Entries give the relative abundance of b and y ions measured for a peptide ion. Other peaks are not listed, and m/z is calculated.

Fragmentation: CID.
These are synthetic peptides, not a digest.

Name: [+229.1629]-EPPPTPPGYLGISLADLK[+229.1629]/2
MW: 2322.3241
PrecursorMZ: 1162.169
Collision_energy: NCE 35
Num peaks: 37
359.213 25 b1
376.276 13 y1
456.266 9 b2
489.360 55 y2
553.318 2 b3
604.387 8 y3
661.400 1 y10 2+
675.424 9 y4
738.437 2 y12 2+
751.419 27 b5
786.964 100 y13 2+
788.508 58 y5
837.487 2 y14 2+
848.472 3 b6
875.540 20 y6
886.014 8 y15 2+
934.540 99 y16 2+
945.524 5 b7
988.624 10 y7
1002.546 2 b8
1045.646 17 y8
1278.693 7 b10
1321.793 4 y10
1335.715 2 b11
1378.814 7 y11
1448.799 3 b12
1475.867 4 y12
1535.831 1 b13
1572.920 37 y13
1648.915 2 b14
1673.968 2 y14
1719.952 2 b15
1771.020 6 y15
1834.979 5 b16
1868.073 2 y16
1948.063 3 b17
1965.126 12 y17

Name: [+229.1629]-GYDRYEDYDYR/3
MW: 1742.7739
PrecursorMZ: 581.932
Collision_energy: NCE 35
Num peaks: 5
338.182 32 y2
507.248 1 b6 2+
565.282 11 b3
616.273 2 y4
703.807 100 b9 2+

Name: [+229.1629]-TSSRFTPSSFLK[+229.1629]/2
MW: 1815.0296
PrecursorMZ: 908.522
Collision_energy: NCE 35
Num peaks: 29
331.218 5 b1
376.276 100 y1
418.250 6 b2
455.253 5 b6 2+
489.360 29 y2
503.780 6 b7 2+
505.282 7 b3
547.296 2 b8 2+
590.812 6 b9 2+
636.428 20 y3
656.385 14 y9 2+
661.383 22 b4
664.346 21 b10 2+
699.901 10 y10 2+
720.888 27 b11 2+
723.460 21 y4
743.417 16 y11 2+
808.451 52 b5
810.492 12 y5
1006.552 2 b7
1008.593 22 y7
1093.584 10 b8
1155.661 41 y8
1180.616 8 b9
1311.762 9 y9
1327.684 22 b10
1398.794 4 y10
1440.768 50 b11
1485.826 8 y11

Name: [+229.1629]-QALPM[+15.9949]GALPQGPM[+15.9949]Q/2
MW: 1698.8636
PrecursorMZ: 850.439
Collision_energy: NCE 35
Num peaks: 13
358.229 2 b1
391.165 2 y3
429.266 3 b2
448.186 6 y4
542.350 15 b3
673.297 93 y6
786.438 14 b5
914.497 15 b7
1027.581 100 b8
1158.528 14 y11
1252.692 9 b10
1271.612 1 y12
1309.714 3 b11

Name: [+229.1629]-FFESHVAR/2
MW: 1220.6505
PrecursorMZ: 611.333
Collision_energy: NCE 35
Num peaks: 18
175.119 7 y1
246.156 3 y2
345.224 5 y3
349.683 2 y6 2+
377.239 30 b1
423.217 2 y7 2+
439.224 93 b5 2+
482.283 10 y4
488.758 52 b6 2+
524.307 52 b2
569.315 100 y5
653.350 88 b3
698.358 20 y6
740.382 40 b4
845.426 72 y7
877.441 36 b5
976.509 30 b6
1047.546 55 b7

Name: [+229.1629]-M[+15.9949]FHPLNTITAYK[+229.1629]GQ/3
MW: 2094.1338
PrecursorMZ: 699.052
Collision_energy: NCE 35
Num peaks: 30
331.170 4 b3 2+
362.713 3 y4 2+
436.239 14 b5 2+
448.756 3 y6 2+
493.260 21 b6 2+
505.298 1 y7 2+
524.274 1 b2
543.784 18 b7 2+
561.356 24 y3
600.326 45 b8 2+
612.843 6 y9 2+
650.850 100 b9 2+
661.333 31 b3
669.385 11 y10 2+
686.368 28 b10 2+
717.911 13 y11 2+
724.419 45 y4
767.900 21 b11 2+
786.441 8 y12 2+
795.456 31 y5
859.975 3 y13 2+
871.470 4 b5
896.504 89 y6
946.529 1 b12 2+
975.040 13 b13 2+
985.513 3 b6
1009.588 8 y7
1110.636 7 y8
1199.644 1 b8
1224.679 10 y9

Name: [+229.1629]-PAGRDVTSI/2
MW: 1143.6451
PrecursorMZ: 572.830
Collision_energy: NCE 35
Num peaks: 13
219.134 7 y2
306.195 7 b4 2+
363.708 100 b5 2+
398.260 9 b2
413.243 7 b6 2+
455.282 14 b3
463.766 12 b7 2+
507.283 44 b8 2+
726.410 5 b5
747.400 7 y7
818.437 7 y8
825.478 5 b6
926.526 5 b7

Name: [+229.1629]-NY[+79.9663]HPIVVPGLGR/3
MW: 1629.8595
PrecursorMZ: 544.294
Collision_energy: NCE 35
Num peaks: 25
175.119 2 y1
250.153 2 y5 2+
344.213 2 b1
345.224 1 y3
349.221 21 y7 2+
362.654 27 b3 2+
402.246 4 y4
411.181 9 b4 2+
454.290 96 y9 2+
467.723 81 b5 2+
499.299 89 y5
517.257 57 b6 2+
522.819 1 y10 2+
566.791 34 b7 2+
587.243 4 b2
598.367 35 y6
643.828 1 b9 2+
644.334 2 y11 2+
697.436 100 y7
700.370 2 b10 2+
724.302 91 b3
728.881 3 b11 2+
810.520 7 y8
907.572 10 y9
1132.575 1 b7